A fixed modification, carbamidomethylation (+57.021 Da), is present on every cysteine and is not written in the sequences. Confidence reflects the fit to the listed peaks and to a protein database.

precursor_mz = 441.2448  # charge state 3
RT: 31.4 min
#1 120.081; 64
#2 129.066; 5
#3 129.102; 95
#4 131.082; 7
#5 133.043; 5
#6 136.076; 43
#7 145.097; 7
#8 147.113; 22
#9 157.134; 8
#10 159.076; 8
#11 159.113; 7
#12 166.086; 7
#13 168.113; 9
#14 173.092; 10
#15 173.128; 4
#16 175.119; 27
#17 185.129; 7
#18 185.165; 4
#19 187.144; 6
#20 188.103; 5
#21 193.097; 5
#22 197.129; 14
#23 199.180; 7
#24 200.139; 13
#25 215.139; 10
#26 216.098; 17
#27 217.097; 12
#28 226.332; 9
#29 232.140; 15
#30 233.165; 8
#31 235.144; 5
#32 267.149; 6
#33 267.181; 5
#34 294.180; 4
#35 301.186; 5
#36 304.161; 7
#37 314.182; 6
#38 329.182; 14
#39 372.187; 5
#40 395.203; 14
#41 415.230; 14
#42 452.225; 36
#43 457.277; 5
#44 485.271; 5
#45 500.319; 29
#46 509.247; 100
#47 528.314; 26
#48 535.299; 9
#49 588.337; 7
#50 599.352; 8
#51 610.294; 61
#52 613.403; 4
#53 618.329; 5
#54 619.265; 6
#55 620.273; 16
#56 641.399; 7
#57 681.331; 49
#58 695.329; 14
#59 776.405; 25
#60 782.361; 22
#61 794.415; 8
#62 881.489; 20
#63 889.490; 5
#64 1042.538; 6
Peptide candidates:
1. AKNTIIATGGYGR 0.99
Formula: C57H96N18O18; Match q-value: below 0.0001; Order not shown by the fragments: A1-K2
Marked peaks: y1 (175.119), y2 (232.140), y3 (395.203), y4 (452.225), y5 (509.247), y6 (610.294), y7 (681.331), y8 (794.415), b2 (200.139), b3 (314.182), b4 (415.230), b5 (528.314), b6 (641.399), y8-H2O (776.405), y9-H2O (889.490), a5 (500.319), a6 (613.403), internal TG-CO (131.082), internal AT-CO (145.097), internal IA-CO (157.134), internal TG (159.076), internal AT (173.092), internal IA (185.129), internal TI-CO (187.144), internal NT-CO (188.103), internal TI-H2O (197.129), internal TI (215.139), internal NT (216.098), internal NTI (329.182), internal KNTI (457.277), Imm-Y (136.076)

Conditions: The sample material stems from Rattus norvegicus. Sample conditions: strain: Brown Norway; material: visual cortex; treatment: orchiectomy. The proteins were cleaved with trypsin. Note that the instrument was Orbitrap Exploris 480.